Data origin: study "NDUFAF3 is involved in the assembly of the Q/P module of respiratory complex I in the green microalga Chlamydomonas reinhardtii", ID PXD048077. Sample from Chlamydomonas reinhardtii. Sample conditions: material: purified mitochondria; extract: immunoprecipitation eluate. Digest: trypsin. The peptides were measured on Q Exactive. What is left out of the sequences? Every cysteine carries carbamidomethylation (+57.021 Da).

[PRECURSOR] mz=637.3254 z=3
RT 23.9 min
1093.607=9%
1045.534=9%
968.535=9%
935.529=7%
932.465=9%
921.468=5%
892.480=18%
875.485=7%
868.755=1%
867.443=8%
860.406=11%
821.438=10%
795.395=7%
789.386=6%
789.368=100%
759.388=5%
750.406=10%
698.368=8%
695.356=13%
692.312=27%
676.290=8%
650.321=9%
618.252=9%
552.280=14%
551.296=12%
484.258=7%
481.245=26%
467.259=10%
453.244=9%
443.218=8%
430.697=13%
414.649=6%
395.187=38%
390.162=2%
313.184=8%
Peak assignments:
y8	789.368
y8++	395.187
y7	692.312
b6-H2O	481.245
y9	860.406
y20-H2O++	867.443
internal-AGAL	313.184
b10	795.395
Suggested sequence: GTAPATPAAGALAAPGGTACAR
Chance of being right: 60%
Next best: anything else - 40%
Observed mass: 1908.954 Da